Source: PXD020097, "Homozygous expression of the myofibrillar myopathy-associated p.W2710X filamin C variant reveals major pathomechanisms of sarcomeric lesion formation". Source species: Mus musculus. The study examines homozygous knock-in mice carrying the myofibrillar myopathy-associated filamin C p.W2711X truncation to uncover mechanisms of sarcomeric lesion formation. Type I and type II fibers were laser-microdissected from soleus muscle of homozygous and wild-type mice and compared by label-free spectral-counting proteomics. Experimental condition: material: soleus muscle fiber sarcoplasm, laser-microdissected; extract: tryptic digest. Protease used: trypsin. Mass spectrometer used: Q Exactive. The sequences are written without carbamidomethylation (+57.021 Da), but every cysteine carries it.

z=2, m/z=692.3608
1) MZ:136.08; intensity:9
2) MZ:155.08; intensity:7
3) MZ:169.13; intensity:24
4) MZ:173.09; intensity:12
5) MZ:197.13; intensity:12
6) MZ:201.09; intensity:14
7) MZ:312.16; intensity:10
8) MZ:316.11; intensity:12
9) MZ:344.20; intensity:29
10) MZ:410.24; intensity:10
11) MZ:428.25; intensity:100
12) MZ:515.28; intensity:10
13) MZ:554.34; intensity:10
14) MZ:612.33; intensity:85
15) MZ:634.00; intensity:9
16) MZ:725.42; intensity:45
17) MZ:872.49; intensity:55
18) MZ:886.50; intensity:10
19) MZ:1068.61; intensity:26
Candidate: AEDPVFLPSPPSK
How sure: 99%
Formula: C64H98N14O20 | Theoretical neutral mass: 1382.7082 Da | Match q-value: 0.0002 | Taxon: Mus musculus | Precursor neutral mass: 1382.707 Da | Residues the ladder does not order: A1-E2, P4-V5, P10-K13
Matched peaks: 428.25 = y4, 515.28 = y5, 612.33 = y6, 725.42 = y7, 872.49 = y8, 1068.61 = y10, 201.09 = b2, 316.11 = b3, 410.24 = y4-18, 173.09 = a2, 169.13 = internal-PV-28, 197.13 = internal-PV, 312.16 = internal-DPV, 344.20 = internal-PVF, 554.34 = internal-PVFLP